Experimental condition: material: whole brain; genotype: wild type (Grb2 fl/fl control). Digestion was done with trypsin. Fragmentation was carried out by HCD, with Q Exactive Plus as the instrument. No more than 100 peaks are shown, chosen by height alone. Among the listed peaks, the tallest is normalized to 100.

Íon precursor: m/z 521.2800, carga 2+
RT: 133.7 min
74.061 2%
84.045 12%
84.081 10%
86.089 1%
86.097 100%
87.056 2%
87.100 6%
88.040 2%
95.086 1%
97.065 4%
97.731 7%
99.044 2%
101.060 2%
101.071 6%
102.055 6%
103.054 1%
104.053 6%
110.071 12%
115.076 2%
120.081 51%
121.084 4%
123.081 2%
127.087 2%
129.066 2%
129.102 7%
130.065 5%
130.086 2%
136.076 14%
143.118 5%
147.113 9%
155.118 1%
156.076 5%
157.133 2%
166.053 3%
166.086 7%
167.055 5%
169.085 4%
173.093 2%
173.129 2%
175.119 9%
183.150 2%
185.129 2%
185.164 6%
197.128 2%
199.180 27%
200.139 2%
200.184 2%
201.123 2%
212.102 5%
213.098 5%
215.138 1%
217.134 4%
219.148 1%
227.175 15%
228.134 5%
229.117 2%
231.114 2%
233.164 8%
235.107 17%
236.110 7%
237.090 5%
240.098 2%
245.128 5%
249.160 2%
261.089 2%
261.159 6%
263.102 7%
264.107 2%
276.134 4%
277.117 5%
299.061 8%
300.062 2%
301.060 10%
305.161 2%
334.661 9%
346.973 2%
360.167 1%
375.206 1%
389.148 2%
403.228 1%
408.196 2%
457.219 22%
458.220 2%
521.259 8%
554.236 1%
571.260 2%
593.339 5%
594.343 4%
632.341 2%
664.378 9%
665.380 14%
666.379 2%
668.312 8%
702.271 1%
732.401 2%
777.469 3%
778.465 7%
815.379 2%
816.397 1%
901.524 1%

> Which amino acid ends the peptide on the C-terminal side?
It is histidine (H).

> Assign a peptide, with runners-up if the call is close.
LIFPNPFGH [0.99]

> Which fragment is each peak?
- Imm-L/I, 86.097
- Imm-F, 120.081
- a(2)+, 199.180
- y(4)+, 457.219
- b(2)+, 227.175
- Imm-H, 110.071
- y(6)++, 334.661
- b(6)-H2O+, 664.378
- y(6)+, 668.312
- int IF-CO, 233.164
- int IF, 261.159
- Imm-L/I 13C, 87.100
- int FP, 245.128
- y(1)+, 156.076
- int PN, 212.102
- y(2)+, 213.098
- Imm-F 13C, 121.084
- int FP-CO, 217.134
- y(5)+, 571.260
- a(2)+ 13C, 200.184
- y(7)+, 815.379
- y(4)+ 13C, 458.220
- y(4)++, 229.117
- Imm-N, 87.056
- y(7)++, 408.196
- y(5)-NH3+, 554.236
- y(3)+, 360.167

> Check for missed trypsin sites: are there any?
None present.

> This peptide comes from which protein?
Sequestosome-1 (Sqstm1, Q64337), residues 166 to 174.

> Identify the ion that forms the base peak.
The ion observed at m/z 86.097 is Imm-L/I. It represents the immonium ion of leucine or isoleucine.